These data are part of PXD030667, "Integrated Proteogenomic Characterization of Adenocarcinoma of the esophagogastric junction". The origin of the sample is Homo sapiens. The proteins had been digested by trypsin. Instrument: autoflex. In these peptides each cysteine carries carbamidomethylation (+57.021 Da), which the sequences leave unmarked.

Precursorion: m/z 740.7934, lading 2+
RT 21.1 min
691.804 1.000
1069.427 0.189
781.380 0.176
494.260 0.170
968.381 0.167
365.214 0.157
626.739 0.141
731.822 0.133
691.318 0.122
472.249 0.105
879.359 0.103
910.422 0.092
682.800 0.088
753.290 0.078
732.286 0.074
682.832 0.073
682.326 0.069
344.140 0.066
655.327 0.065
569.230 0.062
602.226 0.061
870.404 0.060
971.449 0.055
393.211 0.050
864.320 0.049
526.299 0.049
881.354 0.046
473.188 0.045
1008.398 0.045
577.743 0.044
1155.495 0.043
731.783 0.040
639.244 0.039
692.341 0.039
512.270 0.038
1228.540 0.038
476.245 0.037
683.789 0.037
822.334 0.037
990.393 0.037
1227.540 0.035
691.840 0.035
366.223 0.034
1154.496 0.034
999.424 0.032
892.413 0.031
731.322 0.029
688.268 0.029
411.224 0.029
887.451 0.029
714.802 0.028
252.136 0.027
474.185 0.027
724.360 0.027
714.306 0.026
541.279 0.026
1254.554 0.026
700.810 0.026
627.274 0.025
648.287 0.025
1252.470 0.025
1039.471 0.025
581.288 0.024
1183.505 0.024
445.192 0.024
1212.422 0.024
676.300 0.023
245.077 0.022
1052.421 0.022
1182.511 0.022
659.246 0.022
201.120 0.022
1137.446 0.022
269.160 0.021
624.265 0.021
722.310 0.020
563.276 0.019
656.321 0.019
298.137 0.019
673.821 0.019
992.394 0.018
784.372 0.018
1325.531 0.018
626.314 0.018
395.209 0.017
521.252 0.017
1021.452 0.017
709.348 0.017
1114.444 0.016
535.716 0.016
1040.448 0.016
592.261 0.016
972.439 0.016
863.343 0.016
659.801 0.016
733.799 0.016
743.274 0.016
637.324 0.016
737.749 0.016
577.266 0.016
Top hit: DLDEEGS[+79.9663]EKELH (confidence 99%)
Modified residues: phosphorylation on S7; Molecular formula: C57H90N15O29P; Theoretical neutral mass: 1479.5766 Da; Mass error: -3.0 ppm; Source protein: 17S U2 SnRNP complex component HTATSF1 (HTATSF1, O43719); Organism: Homo sapiens; Neutral mass: 1479.572 Da; Termini: one end was not made by the enzyme; Residues whose order the peaks leave open: D1-L2, S7-E8, K9-E10
Assigned peaks: 201.12 -> a2 | 245.08 -> internal-DE | 269.16 -> y2 | 344.14 -> b3 | 445.19 -> a4 | 473.19 -> b4 | 526.30 -> y4 | 569.23 -> y9²⁺ | 577.74 -> y10-H3PO4²⁺ | 602.23 -> b5 | 626.74 -> y10²⁺ | 637.32 -> y5-H2O | 659.25 -> b6 | 691.80 -> precursor-H3PO4²⁺ | 724.36 -> y6-H3PO4 | 731.78 -> precursor-H2O²⁺ | 732.29 -> precursor-NH3²⁺ | 781.38 -> y7-H3PO4 | 822.33 -> y6 | 879.36 -> y7 | 910.42 -> y8-H3PO4 | 990.39 -> y8-H2O | 1008.40 -> y8 | 1039.47 -> y9-H3PO4 | 1114.44 -> b10-H3PO4 | 1137.45 -> y9 | 1154.50 -> y10-H3PO4 | 1155.50 -> y10-H3PO4+i | 1212.42 -> b10 | 1227.54 -> b11-H3PO4 | 1228.54 -> b11-H3PO4+i | 1252.47 -> y10 | 1325.53 -> b11